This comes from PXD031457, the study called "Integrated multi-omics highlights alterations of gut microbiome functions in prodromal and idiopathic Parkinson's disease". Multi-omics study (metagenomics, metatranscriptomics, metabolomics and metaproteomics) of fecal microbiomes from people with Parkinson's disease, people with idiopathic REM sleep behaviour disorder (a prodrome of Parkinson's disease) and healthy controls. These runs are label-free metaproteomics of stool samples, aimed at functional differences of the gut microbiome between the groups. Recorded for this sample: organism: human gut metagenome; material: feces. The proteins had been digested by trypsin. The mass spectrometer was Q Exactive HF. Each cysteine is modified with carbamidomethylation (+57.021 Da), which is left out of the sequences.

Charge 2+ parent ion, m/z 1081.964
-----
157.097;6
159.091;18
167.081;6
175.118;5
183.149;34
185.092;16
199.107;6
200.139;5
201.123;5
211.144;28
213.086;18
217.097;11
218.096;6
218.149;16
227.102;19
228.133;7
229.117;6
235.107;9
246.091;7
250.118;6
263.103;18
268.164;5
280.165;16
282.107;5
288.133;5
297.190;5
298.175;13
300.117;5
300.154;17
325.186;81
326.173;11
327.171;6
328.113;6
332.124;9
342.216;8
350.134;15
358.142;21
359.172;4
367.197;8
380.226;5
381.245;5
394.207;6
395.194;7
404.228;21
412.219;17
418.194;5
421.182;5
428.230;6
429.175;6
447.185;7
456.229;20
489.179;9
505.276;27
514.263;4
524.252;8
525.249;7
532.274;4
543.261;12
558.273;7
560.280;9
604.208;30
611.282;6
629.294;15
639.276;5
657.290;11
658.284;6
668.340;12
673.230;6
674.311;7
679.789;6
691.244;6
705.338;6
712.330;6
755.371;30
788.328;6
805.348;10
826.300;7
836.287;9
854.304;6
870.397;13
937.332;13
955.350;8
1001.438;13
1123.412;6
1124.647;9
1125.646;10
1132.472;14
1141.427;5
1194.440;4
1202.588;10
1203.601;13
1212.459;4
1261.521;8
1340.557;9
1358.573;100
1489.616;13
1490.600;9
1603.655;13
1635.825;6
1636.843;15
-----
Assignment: FDSPLNMPEMMDSYTWAK
Posterior probability: 99%
Elemental formula: C96H139N21O30S3 | Calculated mass: 2161.9159 Da | Matched intensity: 55% | Bonds covered: 15 of 17 | Precursor neutral mass: 2161.913 Da | Stretches of unproven order: F1-D2, A17-K18
Ion assignments: 218.149 -> y2, 404.228 -> y3, 505.276 -> y4, 668.340 -> y5, 755.371 -> y6, 870.397 -> y7, 1001.438 -> y8, 1132.472 -> y9, 1261.521 -> y10, 1358.573 -> y11, 679.789 -> y11^2, 1489.616 -> y12, 1603.655 -> y13, 263.103 -> b2, 350.134 -> b3, 447.185 -> b4, 674.311 -> b6, 805.348 -> b7, 200.139 -> y2-H2O, 201.123 -> y2-NH3, 1340.557 -> y11-H2O, 332.124 -> b3-H2O, 429.175 -> b4-H2O, 657.290 -> b6-NH3, 788.328 -> b7-NH3, 235.107 -> a2, 280.165 -> int. SPL-H2O, 282.107 -> int. DSP-H2O, 298.175 -> int. SPL, 300.117 -> int. DSP, 325.186 -> int. PLN, 358.142 -> int. MPE, 359.172 -> int. LNM, 412.219 -> int. SPLN, 456.229 -> int. PLNM, 489.179 -> int. MPEM, 604.208 -> int. PEMMD, 691.244 -> int. PEMMDS, 159.091 -> immonium W